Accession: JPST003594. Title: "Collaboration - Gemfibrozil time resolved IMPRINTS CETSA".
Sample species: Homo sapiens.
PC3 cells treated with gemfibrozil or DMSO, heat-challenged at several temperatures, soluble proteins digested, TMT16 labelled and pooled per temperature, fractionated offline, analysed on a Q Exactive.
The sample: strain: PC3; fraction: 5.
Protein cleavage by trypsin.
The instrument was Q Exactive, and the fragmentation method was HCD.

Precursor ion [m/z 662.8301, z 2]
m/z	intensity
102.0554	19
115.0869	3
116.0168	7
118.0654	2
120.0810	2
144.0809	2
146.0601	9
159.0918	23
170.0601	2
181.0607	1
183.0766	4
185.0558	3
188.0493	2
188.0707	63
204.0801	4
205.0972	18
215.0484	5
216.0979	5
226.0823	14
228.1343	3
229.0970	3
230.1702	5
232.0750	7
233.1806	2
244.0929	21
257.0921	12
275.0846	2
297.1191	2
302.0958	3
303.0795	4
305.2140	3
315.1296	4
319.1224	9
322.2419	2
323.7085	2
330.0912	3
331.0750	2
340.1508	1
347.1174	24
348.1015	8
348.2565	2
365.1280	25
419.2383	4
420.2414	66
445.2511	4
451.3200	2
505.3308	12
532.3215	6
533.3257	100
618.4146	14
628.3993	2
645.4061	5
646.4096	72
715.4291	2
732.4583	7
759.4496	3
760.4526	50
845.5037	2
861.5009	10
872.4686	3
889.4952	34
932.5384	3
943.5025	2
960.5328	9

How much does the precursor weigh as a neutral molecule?
The value is 1323.646 Da, the product of (m/z − 1.00728) and 2.

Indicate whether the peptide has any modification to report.
Yes. Modification list: a TMTpro tag on the N-terminus and carbamidomethylation on C7.

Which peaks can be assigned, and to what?
205.0972 = y1 +W; 365.1280 = y2 +C(cam); 420.2414 = b1 +(tmtpro)-D; 533.3257 = b2 +L; 646.4096 = b3 +I; 760.4526 = b4 +N; 889.4952 = b5 +E; 960.5328 = b6 +A; 347.1174 = y2-H2O; 628.3993 = b3-H2O; 872.4686 = b5-NH3; 943.5025 = b6-NH3; 505.3308 = a2; 618.4146 = a3; 732.4583 = a4; 861.5009 = a5; 932.5384 = a6; 204.0801 = int(AC(cam)-CO); 216.0979 = int(NE-CO); 226.0823 = int(NE-H2O); 228.1343 = int(IN); 232.0750 = int(AC(cam)); 244.0929 = int(NE); 297.1191 = int(NEA-H2O); 315.1296 = int(NEA); 102.0554 = Imm-E; 159.0918 = Imm-W; 305.2140 = intact tag

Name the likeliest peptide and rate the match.
(tmtpro)-DLINEAC(cam)W
Confidence: 0.99
Lower-ranked matches: n/a